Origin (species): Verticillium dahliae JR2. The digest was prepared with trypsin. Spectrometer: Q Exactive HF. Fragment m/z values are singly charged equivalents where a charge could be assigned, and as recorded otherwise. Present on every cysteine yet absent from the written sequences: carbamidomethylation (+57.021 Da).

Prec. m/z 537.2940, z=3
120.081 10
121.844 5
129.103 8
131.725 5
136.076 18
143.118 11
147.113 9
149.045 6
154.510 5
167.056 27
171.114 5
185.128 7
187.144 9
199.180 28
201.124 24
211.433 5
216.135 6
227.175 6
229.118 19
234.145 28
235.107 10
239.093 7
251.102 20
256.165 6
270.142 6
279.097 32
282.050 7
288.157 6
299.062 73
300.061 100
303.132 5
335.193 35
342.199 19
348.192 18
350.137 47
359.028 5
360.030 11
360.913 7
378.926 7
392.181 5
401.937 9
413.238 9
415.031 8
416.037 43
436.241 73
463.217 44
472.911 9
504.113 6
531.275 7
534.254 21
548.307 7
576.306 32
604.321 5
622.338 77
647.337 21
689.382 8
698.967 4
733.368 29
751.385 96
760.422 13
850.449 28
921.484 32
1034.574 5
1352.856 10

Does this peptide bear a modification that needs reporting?
No modifications to list.

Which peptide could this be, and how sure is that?
* LLDYALAVESVTTSK, probability 99%

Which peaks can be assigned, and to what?
751.385	y7
622.338	y6
436.241	y4
350.137	internal-DYA
463.217	internal-LDYA
335.193	y3
576.306	b5
921.484	y9
279.097	internal-DY
733.368	y7-H2O
234.145	y2
199.180	a2
850.449	y8
201.124	internal-VT
251.102	internal-DY-CO
229.118	internal-LD
342.199	b3
348.192	internal-YAL
136.076	immonium Y
760.422	b7
143.118	internal-AV-CO
235.107	internal-YA
413.238	internal-LAVE
147.113	y1
129.103	y1-H2O
689.382	b6
548.307	a5
185.128	internal-AL
227.175	b2
256.165	internal-ALA
270.142	internal-SVT-H2O
216.135	y2-H2O
288.157	internal-SVT
1034.574	y10
392.181	internal-LDY
604.321	y6-H2O
171.114	internal-AV

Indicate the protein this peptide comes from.
ATP citrate synthase (BJF96_g365, A0A2J8D2Y1), residues 545 to 559.

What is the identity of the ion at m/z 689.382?
What appears at m/z 689.382 is b6, namely the first 6 residues (LLDYAL), charge 1+.